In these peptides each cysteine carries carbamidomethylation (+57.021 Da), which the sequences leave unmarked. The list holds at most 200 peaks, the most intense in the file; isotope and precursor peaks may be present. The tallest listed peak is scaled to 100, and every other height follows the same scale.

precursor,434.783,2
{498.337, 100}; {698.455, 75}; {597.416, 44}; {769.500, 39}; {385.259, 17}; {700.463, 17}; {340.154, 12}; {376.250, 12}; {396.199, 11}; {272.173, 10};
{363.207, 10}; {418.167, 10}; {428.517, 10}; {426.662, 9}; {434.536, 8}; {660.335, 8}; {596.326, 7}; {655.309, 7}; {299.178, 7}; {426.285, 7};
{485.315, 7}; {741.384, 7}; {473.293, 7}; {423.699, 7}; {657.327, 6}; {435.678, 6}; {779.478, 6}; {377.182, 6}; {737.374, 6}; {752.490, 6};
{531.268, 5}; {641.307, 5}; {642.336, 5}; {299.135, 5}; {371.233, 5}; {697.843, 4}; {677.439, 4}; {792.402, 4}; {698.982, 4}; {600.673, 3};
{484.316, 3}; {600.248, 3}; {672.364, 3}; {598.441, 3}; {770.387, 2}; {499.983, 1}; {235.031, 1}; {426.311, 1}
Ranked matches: {"LKELIPR": 0.60}
Explained peaks:
  272.17 y2
  371.23 b3
  385.26 y3
  484.32 b4
  498.34 y4

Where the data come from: Sampled organism(s): Arabidopsis thaliana. Cleaved with trypsin. Measured on timsTOF Pro 2.